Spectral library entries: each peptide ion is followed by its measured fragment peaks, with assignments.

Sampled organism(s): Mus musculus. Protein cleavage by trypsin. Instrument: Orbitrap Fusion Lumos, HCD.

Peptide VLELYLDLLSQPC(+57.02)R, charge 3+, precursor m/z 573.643
```
[120.081,9]
[136.076,44] imm. Y
[156.102,4]
[158.092,6] y1-NH3
[173.092,5]
[173.128,4] int. LS-CO
[175.119,25] y1
[178.201,67]
[178.207,14]
[183.113,5] int. LS-H2O
[185.164,35] a2
[201.123,8] int. LS
[213.160,30] b2
[215.139,19] int. LE-CO
[216.098,12] int. SQ
[216.605,7] y3++
[229.118,12] int. LD
[230.170,14]
[243.134,27] int. LE
[249.160,12] int. LY-CO
[258.090,12] int. PC(+57.02)
[275.117,7]
[277.118,9]
[277.155,15] int. LY
[318.123,10] y2-NH3
[335.149,8] y2
[341.193,8]
[342.202,31] b3
[348.155,6]
[356.218,11] int. LEL
[372.170,5]
[376.276,23]
[392.181,17] int. YLD
[406.197,9] int. ELY
[415.176,40] y3-NH3
[432.202,79] y3
[441.272,5]
[455.286,16] b4
[460.243,5]
[471.245,4]
[489.361,4]
[505.265,15] int. LYLD
[519.281,6] int. LELY
[523.345,14]
[543.234,10] y4-NH3
[560.261,12] y4
[590.357,5] a5
[603.334,11]
[618.349,9] b5
[629.283,5] y5-H2O
[634.307,5]
[636.427,7]
[647.293,100] y5
[649.290,6]
[686.370,11]
[704.381,21]
[747.390,5]
[760.376,29] y6
[817.464,15]
[847.463,6]
[873.462,14] y7
[988.489,13] y8
[989.490,14] y8 isotope
[1102.575,9]
```
Conf.: 99%

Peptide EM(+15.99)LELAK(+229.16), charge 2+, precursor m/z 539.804
```
[139.086,2]
[148.042,1]
[166.053,3]
[167.081,14]
[169.133,1]
[178.050,8]
[178.204,5]
[185.092,7]
[195.076,23]
[196.060,33]
[197.128,3]
[213.087,18] b2-CH4SO
[215.139,8] int. LE-CO
[230.170,18] cleaved tag
[231.080,3]
[233.132,4] int. M(+15.99)L-CO
[243.134,18] int. LE
[259.075,68] b2-H2O
[260.059,1]
[261.127,4] int. M(+15.99)L
[277.085,28] b2
[280.166,8]
[289.122,2]
[298.176,1]
[308.160,5]
[326.171,7] b3-CH4SO
[331.254,1]
[344.164,12]
[354.166,1]
[356.218,2] int. LEL
[359.249,1] y1-NH3
[372.159,23] b3-H2O
[376.276,56] y1
[390.169,9] b3
[437.203,4]
[447.313,100] y2
[455.214,1] b4-CH4SO
[473.206,1]
[501.201,4] b4-H2O
[503.308,2]
[503.642,2]
[519.212,1] b4
[542.387,1] y3-H2O
[560.397,85] y3
[562.355,2]
[671.429,16] y4-H2O
[689.439,53] y4
[699.424,1]
[766.502,4]
[784.511,2] y5-H2O
[802.523,49] y5
[812.507,2]
```
Conf.: 99%

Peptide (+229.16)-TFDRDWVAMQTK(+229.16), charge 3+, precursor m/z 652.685
```
[120.081,10] imm. F
[159.092,43] imm. W
[173.149,11]
[178.200,23]
[230.170,83] cleaved tag
[376.276,70] y1
[384.216,10]
[396.732,20]
[432.724,58] b5++
[477.323,58] y2
[478.286,10] b2
[503.254,16]
[511.767,11]
[525.764,17] b6++
[561.301,36]
[575.299,26] b7++
[588.356,20] y3-NH3
[593.313,43] b3
[596.820,12]
[605.382,50] y3
[610.817,30] b8++
[638.010,18]
[662.340,12]
[676.337,18] b9++
[682.371,38] y9++
[684.850,11]
[690.435,23]
[726.369,14]
[736.422,53] y4
[740.366,24] b10++
[787.487,56]
[799.895,16]
[807.459,77] y5
[813.419,14] y11++
[829.461,70]
[847.414,100] b5-NH3
[863.943,20]
[864.442,24] b5
[891.451,12]
[892.454,24]
[899.462,26]
[899.962,59]
[900.966,84]
[906.528,18] y6
[914.550,16]
[942.545,35]
[1033.493,43] b6-NH3
[1041.614,12]
[1092.607,23] y7
[1121.593,11] a7
[1132.562,20] b7-NH3
[1149.587,10] b7
[1192.627,11] a8
[1203.598,15] b8-NH3
[1207.630,11] y8
[1220.627,18] b8
[1323.668,13] a9
[1351.666,16] b9
[1451.728,10] a10
[1479.723,11] b10
[1639.792,10]
[1641.786,15]
[1645.809,27]
[1647.801,27]
```
Conf.: 99%

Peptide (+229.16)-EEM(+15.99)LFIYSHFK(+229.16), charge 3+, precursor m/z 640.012
```
[120.081,43] imm. F
[136.076,30] imm. Y
[178.202,29]
[197.103,6] int. SH-CO
[201.105,3]
[225.098,13] int. SH
[230.170,22] cleaved tag
[233.165,3]
[251.102,2] int. YS
[257.139,3]
[318.149,8]
[330.705,21] y3++
[343.254,2]
[359.213,7] b1
[365.217,3] y4-H2O++
[374.221,6] y4++
[376.276,52] y1
[388.162,3] int. YSH
[402.255,2]
[443.325,6]
[455.753,4] y5++
[456.254,4] y5++ isotope
[460.260,6] a2
[473.329,3]
[488.255,21] b2
[523.344,100] y2
[541.380,3]
[543.297,3]
[571.292,21] b3-CH4SO
[595.654,3]
[612.455,5]
[619.013,10]
[635.291,37] b3
[656.381,7]
[660.403,31] y3
[684.376,38] b4-CH4SO
[720.380,8] a4
[729.424,4] y4-H2O
[747.435,34] y4
[748.375,42] b4
[803.450,11]
[826.383,3]
[831.445,52] b5-CH4SO
[867.449,6] a5
[895.443,29] b5
[910.498,25] y5
[916.536,3]
[939.467,3]
[944.529,19] b6-CH4SO
[981.537,3]
[1008.528,10] b6
[1009.530,12] b6 isotope
[1023.583,5] y6
[1024.586,7]
[1052.555,3]
[1107.593,5] b7-CH4SO
[1108.595,9]
[1170.649,3] y7
[1172.593,4]
[1176.610,4]
[1177.617,5]
[1194.625,5] b8-CH4SO
[1195.625,7] b8-CH4SO isotope
[1259.625,3]
```
Conf.: 99%

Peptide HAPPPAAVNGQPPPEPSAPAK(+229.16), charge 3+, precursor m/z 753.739
```
[136.076,14]
[167.081,11]
[167.118,6] int. PP-CO
[169.097,6] int. AP
[178.200,82]
[178.207,22]
[184.108,8]
[195.113,21] int. PP
[209.103,12] b2
[212.103,7]
[226.119,7] int. QP
[227.103,16] int. PE
[230.170,20] cleaved tag
[238.119,16] int. PSA-H2O
[256.129,5] int. PSA
[272.687,16] y3++
[296.161,7]
[308.206,5] y4++
[314.205,11]
[324.156,23] int. PPE
[358.139,5]
[363.203,13] int. APPP
[376.276,39] y1
[400.247,20] y6++
[421.208,18] int. PPPE
[434.240,23] int. PPPAA
[436.255,6] int. PPAAV
[447.313,10] y2
[473.328,9]
[489.361,8]
[530.350,12]
[533.309,15] int. PPPAAV
[544.366,100] y3
[561.822,92] y9++
[571.298,8] b6
[579.277,5] int. PPEPSA
[603.402,6]
[610.348,22] y10++
[610.849,27] y10++ isotope
[615.403,18] y4
[627.404,17]
[641.363,5]
[642.337,26] b7
[702.434,14] y5
[721.400,22]
[724.457,16]
[735.379,10]
[741.406,8] b8
[799.488,86] y6
[804.436,7]
[814.499,24]
[821.508,5]
[822.510,8]
[832.431,36]
[930.499,5]
[1012.532,12] a11
[1025.584,35] y8
[1040.528,23] b11
[1059.504,6]
[1122.636,23] y9
[1219.686,9] y10
[1295.690,7]
[1755.327,5]
[1770.797,5]
```
Conf.: 99%